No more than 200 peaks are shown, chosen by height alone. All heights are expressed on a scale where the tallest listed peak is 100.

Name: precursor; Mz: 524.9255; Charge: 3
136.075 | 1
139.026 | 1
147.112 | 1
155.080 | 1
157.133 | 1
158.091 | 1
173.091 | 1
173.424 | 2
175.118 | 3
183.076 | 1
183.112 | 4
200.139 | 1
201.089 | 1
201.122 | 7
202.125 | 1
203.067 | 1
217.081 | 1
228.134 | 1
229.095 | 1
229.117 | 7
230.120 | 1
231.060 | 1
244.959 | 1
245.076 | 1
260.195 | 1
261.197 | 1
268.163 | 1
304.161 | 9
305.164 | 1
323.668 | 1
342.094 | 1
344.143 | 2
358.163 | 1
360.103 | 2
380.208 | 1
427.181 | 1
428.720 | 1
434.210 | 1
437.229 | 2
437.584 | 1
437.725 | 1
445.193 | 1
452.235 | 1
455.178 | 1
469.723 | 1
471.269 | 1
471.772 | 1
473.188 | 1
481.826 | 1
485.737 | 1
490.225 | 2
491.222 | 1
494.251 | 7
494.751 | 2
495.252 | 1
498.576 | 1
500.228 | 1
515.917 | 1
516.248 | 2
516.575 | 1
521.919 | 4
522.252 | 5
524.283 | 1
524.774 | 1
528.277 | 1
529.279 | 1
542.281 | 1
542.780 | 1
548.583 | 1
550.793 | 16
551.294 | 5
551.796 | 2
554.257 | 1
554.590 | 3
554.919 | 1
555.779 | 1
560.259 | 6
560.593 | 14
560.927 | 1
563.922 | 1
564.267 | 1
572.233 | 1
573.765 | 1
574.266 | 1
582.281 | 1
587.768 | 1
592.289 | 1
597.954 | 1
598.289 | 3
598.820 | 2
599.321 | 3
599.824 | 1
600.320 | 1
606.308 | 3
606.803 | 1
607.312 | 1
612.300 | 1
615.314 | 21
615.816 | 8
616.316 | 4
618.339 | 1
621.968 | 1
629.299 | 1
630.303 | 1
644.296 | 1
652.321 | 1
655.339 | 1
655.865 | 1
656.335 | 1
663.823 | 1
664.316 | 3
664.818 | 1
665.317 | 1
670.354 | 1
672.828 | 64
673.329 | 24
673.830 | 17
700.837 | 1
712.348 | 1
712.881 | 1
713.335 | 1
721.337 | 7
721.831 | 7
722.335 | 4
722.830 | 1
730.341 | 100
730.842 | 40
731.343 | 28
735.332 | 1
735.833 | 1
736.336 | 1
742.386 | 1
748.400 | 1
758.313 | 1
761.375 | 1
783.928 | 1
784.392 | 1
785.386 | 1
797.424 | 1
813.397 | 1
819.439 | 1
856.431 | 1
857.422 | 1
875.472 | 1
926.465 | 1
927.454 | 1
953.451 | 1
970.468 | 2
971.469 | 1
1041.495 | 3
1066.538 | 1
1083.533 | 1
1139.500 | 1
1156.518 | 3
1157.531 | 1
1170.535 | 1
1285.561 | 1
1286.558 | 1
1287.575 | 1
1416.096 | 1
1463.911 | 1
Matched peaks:
  175.118 y1
  304.161 y2
  490.225 y4
  323.668 y5²⁺
  380.208 y6²⁺
  437.229 y7²⁺
  494.251 y8²⁺
  550.793 y9²⁺
  615.314 y10²⁺
  672.828 y11²⁺
  730.341 y12²⁺
  229.117 b2
  344.143 b3
  473.188 b4
  1083.533 b9
  158.091 y1-NH3
  629.299 y5-NH3
  742.386 y6-NH3
  856.431 y7-NH3
  428.720 y7-NH3²⁺
  970.468 y8-NH3
  485.737 y8-NH3²⁺
  606.308 y10-H2O²⁺
  663.823 y11-H2O²⁺
  664.316 y11-NH3²⁺
  721.337 y12-H2O²⁺
  455.178 b4-H2O
  201.122 a2
  445.193 a4
  200.139 LN-CO internal
  203.067 DD-CO internal
  217.081 DE-CO internal
  228.134 LN internal
  229.095 NN internal
  231.060 DD internal
  245.076 DE internal
  342.094 DDE-H2O internal
  358.163 DEL internal
  360.103 DDE internal
  202.125 a2 isotope
  230.120 b2 isotope
  305.164 y2 isotope
  494.751 y8²⁺ isotope
  495.252 y8²⁺ 2nd isotope
  551.294 y9²⁺ isotope
  551.796 y9²⁺ 2nd isotope
  615.816 y10²⁺ isotope
  616.316 y10²⁺ 2nd isotope
  630.303 y5-NH3 isotope
  664.818 y11-NH3²⁺ isotope
  665.317 y11-NH3²⁺ 2nd isotope
  673.329 y11²⁺ isotope
  673.830 y11²⁺ 2nd isotope
  730.842 y12²⁺ isotope
  731.343 y12²⁺ 2nd isotope
  971.469 y8-NH3 isotope
Candidate peptides: {"IDDELNNIRGEER": "99%"}
Mods: none
Theoretical neutral mass: 1571.7540 Da
Precursor error: +0.4 ppm
Matched intensity: 77%
Backbone bonds with an ion: 11 of 12
Protein's organism: Enterocloster citroniae
Order taken from the database: G10-E11

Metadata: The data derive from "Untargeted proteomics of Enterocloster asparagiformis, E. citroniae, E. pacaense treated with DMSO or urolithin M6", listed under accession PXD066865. Sample conditions: material: cell lysate; treatment: vehicle (DMSO); time: 4 h. Digest: trypsin. Run on Orbitrap Fusion.